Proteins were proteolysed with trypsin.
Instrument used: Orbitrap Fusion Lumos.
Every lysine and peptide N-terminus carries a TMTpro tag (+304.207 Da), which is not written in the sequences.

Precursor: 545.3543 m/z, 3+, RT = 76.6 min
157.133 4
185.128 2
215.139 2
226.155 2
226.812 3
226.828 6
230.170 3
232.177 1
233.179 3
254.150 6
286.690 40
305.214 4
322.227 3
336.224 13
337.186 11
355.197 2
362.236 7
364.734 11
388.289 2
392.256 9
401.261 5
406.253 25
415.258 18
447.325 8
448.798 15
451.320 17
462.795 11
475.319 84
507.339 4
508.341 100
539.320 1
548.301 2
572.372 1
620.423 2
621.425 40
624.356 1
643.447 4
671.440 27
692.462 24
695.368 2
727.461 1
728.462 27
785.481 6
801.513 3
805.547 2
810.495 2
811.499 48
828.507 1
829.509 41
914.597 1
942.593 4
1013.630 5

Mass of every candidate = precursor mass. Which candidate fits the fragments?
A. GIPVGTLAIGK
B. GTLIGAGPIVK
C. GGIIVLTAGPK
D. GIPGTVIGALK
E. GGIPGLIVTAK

Select A (GIPVGTLAIGK). Count the b and y ions that match: 13 for A, 2 for B, 2 for C, 8 for D and 2 for E.

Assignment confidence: high
Peak annotations:
508.341  y2
475.319  b2
811.499  b6-H2O
829.509  b6
621.425  y3
671.440  b4
728.462  b5
692.462  y4
451.320  y1
447.325  a2
362.236  b1
254.150  int(PVG)
1013.630  b8
942.593  b7
305.214  cleaved tag
157.133  int(LA-CO)
643.447  a4
801.513  a6
185.128  int(LA)
805.547  y5
355.197  int(PVGT)
215.139  int(TL)
572.372  b3
914.597  a7
539.320  int(PVGTLA)